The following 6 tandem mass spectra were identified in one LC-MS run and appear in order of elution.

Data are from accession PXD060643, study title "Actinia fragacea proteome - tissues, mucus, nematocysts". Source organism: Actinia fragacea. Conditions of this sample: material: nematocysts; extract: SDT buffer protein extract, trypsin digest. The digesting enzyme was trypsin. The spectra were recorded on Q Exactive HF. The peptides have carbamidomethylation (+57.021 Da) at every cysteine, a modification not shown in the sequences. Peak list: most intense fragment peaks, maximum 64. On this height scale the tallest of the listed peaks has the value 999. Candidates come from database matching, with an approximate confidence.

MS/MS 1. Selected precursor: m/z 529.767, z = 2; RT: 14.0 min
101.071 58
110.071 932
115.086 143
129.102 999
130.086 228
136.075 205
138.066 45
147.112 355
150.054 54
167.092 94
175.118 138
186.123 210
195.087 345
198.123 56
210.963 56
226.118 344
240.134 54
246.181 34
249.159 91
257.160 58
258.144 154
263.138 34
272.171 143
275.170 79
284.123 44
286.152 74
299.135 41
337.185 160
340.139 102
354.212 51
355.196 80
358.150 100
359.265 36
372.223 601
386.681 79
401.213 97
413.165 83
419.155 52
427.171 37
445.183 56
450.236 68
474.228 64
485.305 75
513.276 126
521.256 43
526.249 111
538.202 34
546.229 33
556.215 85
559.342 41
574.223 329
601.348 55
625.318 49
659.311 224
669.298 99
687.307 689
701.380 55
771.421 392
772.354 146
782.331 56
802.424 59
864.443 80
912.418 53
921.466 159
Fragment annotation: y1 (147.112), y2 (275.170), y3 (372.223), y4 (485.305), y6 (701.380), y7 (864.443), y8 (921.466), b2 (195.087), b3 (358.150), b4 (445.183), b5 (574.223), b6 (687.307), b8 (912.418), y1-H2O (129.102), y1-NH3 (130.086), y2-H2O (257.160), y2-NH3 (258.144), y3-H2O (354.212), y3-NH3 (355.196), b3-H2O (340.139), b4-H2O (427.171), b5-H2O (556.215), b6-H2O (669.298), a2 (167.092), a5 (546.229), a6 (659.311), precursor-NH3++ (521.256), internal-PQ-CO (198.123), internal-PQ (226.118), immonium Q (101.071), immonium H (110.071), immonium Y (136.075)
Peptide call: HGYSELPQK
Conf.: 0.99
Close rivals: none found
Formula: C47H71N13O15; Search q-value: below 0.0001

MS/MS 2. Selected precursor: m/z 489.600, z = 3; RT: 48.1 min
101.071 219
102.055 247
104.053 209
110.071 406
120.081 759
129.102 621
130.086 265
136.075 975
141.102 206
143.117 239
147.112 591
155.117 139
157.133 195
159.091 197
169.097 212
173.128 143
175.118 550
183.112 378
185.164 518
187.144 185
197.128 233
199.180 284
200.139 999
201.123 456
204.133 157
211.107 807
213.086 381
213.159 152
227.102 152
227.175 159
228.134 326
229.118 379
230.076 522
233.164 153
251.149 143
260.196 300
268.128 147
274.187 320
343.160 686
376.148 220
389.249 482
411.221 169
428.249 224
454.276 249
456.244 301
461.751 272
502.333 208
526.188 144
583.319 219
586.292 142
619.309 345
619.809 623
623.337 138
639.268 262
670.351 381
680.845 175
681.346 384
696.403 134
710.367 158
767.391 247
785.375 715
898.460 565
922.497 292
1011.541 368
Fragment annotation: y1 (147.112), y2 (260.196), y4 (454.276), y5 (583.319), y6 (670.351), y7 (785.375), y8 (898.460), y9 (1011.541), b2 (229.118), b3 (343.160), b4 (456.244), y1-H2O (129.102), y1-NH3 (130.086), b2-H2O (211.107), a2 (201.123), a4 (428.249), immonium E (102.055), immonium H (110.071)
Peptide call: LDNILLDSEGHIK
Conf.: 0.99
Close rivals: none found
Formula: C64H107N17O22; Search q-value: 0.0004

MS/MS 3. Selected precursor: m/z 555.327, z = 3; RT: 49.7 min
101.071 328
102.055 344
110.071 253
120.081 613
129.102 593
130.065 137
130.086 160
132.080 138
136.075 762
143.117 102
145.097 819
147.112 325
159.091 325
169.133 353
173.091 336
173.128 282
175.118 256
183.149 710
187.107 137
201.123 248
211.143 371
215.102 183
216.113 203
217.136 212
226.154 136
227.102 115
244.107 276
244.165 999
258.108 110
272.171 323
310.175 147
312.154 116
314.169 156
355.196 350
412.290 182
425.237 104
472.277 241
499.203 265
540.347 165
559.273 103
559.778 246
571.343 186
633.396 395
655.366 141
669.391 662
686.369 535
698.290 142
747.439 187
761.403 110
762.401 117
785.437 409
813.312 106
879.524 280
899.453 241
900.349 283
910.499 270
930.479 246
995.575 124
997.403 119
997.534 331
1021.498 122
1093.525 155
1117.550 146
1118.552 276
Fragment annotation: y1 (147.112), y2 (244.165), y3++ (187.107), y4 (472.277), y5 (571.343), y6 (686.369), y7 (785.437), y9 (995.575), b4 (412.290), b5 (540.347), b6 (669.391), b8 (879.524), y1-H2O (129.102), y1-NH3 (130.086), y2-H2O (226.154), y3-H2O (355.196), b2-NH3 (211.143), internal-VDV (314.169), internal-PLVD (425.237), immonium Q (101.071), immonium E (102.055)
Peptide call: KVAIQEPLVDVVEPK
Conf.: 0.99
Close rivals: none found
Formula: C76H130N18O23; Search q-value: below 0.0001

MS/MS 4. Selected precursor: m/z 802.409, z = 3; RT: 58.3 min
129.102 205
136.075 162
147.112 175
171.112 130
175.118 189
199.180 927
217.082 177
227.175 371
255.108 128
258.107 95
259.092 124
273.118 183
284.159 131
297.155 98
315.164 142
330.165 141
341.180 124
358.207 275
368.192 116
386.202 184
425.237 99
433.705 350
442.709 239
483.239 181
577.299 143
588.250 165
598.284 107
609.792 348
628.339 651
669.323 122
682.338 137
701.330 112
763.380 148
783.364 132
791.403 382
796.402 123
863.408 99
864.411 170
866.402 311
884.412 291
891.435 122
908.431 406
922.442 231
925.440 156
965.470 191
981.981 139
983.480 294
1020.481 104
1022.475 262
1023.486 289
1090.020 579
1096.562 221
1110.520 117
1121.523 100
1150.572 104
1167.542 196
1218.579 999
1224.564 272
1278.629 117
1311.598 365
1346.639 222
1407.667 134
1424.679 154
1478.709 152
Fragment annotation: y1 (147.112), y6 (682.338), y8 (908.431), y9 (1022.475), y10 (1150.572), y11 (1278.629), y12 (1407.667), y13 (1478.709), y14++ (796.402), y16++ (925.440), y17++ (981.981), y19++ (1090.020), b2 (227.175), y1-H2O (129.102), b4-H2O (425.237), a2 (199.180), internal-LSE (330.165), internal-EQK-H2O (368.192), internal-EQK (386.202), immonium Y (136.075), y9 isotope (1023.486)
Peptide call: ILSEIEEIAEQKNPEGESYVK
Conf.: 0.99
Close rivals: none found
Formula: C105H169N25O39; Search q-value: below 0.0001

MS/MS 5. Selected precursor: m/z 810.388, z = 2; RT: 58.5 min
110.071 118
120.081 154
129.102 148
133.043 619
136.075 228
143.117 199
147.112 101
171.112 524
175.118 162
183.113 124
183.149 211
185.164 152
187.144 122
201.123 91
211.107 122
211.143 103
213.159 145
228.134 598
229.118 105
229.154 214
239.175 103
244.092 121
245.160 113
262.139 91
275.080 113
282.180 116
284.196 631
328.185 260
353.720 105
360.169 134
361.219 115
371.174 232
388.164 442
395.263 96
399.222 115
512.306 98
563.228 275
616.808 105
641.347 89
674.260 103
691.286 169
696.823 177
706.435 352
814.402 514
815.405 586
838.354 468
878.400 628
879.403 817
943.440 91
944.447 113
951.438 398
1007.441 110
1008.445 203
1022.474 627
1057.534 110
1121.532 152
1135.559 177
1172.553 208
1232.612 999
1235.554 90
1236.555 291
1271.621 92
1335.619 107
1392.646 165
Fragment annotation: y1 (147.112), y2 (262.139), y5 (563.228), y6 (691.286), y7 (838.354), y8 (951.438), y9 (1022.474), y10 (1135.559), y11 (1232.612), y11++ (616.808), y12 (1392.646), y12++ (696.823), b2 (228.134), b3 (388.164), y1-H2O (129.102), y6-NH3 (674.260), b2-NH3 (211.107), a3 (360.169), internal-PIA (282.180), internal-CPI (371.174), internal-PIAL (395.263), immonium F (120.081), immonium C(cam) (133.043)
Peptide call: LNCPIALFQGDEDK
Conf.: 0.99
Close rivals: none found
Formula: C70H110N18O24S; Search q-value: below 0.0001

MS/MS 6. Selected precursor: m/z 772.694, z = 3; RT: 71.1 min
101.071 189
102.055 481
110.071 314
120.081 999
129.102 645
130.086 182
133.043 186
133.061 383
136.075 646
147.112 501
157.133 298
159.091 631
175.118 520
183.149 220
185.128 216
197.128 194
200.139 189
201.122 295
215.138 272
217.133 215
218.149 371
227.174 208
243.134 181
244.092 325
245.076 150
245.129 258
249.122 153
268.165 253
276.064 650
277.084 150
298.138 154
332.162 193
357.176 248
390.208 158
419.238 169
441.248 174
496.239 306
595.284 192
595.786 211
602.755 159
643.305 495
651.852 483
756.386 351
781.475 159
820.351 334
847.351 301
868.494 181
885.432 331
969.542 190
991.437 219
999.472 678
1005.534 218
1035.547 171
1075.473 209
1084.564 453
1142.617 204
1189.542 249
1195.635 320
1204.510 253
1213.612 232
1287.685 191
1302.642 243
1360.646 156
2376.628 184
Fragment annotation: y1 (147.112), y2 (218.149), y4 (496.239), y5 (643.305), y6 (756.386), y7 (885.432), y8 (999.472), b2 (276.064), b7 (847.351), b9 (1075.473), b10 (1204.510), b10++ (602.755), y1-H2O (129.102), y1-NH3 (130.086), y2-H2O (200.139), y2-NH3 (201.122), internal-EIN (357.176), immonium Q (101.071), immonium E (102.055), immonium F (120.081), immonium C(cam) (133.043), immonium Y (136.075)
Peptide call: DCISKQDVEEINELFYDAK
Conf.: 0.99
Close rivals: none found
Formula: C100H154N24O37S; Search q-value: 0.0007
Likely co-fragmented peptide: AIM[Oxidation]EDTGGLSLFFK, charge 2, m/z 772.89; its peaks: b2 (185.128), b3 (332.162), y3 (441.248), y8 (868.494), y9 (969.542), b10 (991.437), y10 (1084.564), y11 (1213.612), y12 (1360.646)